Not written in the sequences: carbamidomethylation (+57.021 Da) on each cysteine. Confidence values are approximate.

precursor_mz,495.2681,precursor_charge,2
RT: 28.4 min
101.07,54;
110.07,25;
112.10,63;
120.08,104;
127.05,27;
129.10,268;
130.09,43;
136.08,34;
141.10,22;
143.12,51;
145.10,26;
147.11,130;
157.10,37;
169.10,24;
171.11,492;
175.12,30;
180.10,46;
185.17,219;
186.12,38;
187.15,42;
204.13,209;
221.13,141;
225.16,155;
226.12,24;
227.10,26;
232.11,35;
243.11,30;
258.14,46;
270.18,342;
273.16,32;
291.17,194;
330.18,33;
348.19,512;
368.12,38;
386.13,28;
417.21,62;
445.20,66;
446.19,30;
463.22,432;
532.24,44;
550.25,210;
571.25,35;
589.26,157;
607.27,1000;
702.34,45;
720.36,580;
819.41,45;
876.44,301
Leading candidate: IGVIGSN(deam)GSGK
Estimated probability: 99%
PTMs: deamidation on N7 | Theoretical neutral mass: 988.5189 Da | Error: +2.7 ppm | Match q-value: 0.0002 | Measured neutral mass: 988.522 Da | Residues whose order the peaks leave open: none
Peaks accounted for: 129.10 y1-H2O+; 130.09 y1-NH3+; 143.12 a2+; 147.11 y1+; 157.10 int GV; 171.11 b2+; 186.12 y2-H2O+; 204.13 y2+; 232.11 y5++; 258.14 int IGS; 270.18 b3+; 273.16 y3-H2O+; 291.17 y3+; 330.18 y4-H2O+; 348.19 y4+; 445.20 y5-H2O+; 446.19 y5-NH3+; 463.22 y5+; 532.24 y6-H2O+; 550.25 y6+; 589.26 y7-H2O+; 607.27 y7+; 702.34 y8-H2O+; 720.36 y8+; 876.44 y10+

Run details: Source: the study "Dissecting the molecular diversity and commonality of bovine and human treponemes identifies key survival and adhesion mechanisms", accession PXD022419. Sample conditions: organism: Treponema pedis; material: cell pellet. The proteins had been digested by trypsin. The measurements were made on Q Exactive.